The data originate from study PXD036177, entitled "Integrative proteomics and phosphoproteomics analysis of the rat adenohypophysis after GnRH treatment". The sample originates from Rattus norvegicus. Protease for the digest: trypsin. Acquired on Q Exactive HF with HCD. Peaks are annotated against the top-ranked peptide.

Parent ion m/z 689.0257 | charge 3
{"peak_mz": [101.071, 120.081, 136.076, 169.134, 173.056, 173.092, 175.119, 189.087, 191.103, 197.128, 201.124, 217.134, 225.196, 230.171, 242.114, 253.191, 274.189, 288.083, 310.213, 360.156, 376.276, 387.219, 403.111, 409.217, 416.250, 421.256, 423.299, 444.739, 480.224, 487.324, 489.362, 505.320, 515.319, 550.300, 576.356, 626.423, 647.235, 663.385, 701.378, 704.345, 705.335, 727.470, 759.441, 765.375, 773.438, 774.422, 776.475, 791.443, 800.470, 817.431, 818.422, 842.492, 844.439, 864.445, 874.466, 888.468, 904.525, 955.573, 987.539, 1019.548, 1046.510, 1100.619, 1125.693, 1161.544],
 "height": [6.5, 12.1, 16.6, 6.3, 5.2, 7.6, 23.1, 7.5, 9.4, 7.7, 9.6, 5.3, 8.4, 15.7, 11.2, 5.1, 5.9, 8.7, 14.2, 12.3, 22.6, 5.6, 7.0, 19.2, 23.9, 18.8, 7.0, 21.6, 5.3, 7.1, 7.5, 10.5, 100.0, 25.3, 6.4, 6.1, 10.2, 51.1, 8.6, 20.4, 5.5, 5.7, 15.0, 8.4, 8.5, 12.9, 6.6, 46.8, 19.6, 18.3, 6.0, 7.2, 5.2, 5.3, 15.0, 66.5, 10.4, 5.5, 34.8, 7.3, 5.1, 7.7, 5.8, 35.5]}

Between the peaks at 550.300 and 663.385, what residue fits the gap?
The interval measures 113.085 and matches leucine or isoleucine (L/I), residue mass 113.084.

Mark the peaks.
175.119 y1 +R; 274.189 y2 +V; 421.256 y3 +F; 550.300 y4 +E; 663.385 y5 +L; 791.443 y6 +Q; 904.525 y7 +I; 1019.548 y8 +D; 416.250 b1 +[TMT6plex]-W; 515.319 b2 +V; 759.441 b4 +PF; 874.466 b5 +D; 1046.510 b7 +GD; 1161.544 b8 +D; 773.438 y6-H2O; 774.422 y6-NH3; 387.219 y6-H2O++; 487.324 a2; 169.134 internal-VP-CO; 173.056 internal-DG; 197.128 internal-VP; 288.083 internal-DGD; 360.156 internal-PFD; 403.111 internal-DGDD; 647.235 internal-PFDGDD; 101.071 immonium Q; 120.081 immonium F; 230.171 tag ion

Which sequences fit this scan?
[TMT6plex]-WVPFDGDDIQLEFVR
Match confidence: high, 99%

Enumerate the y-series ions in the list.
y1, y2, y3, y4, y5, y6, y7 and y8.

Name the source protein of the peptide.
Dolichyl-diphosphooligosaccharide--protein glycosyltransferase 48 kDa subunit (Ddost, Q641Y0), residues 330 to 344; it is shared, with other genes numbering 1.

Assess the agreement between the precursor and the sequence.
With a calculated m/z of 689.0246, the error comes to +1.6 ppm.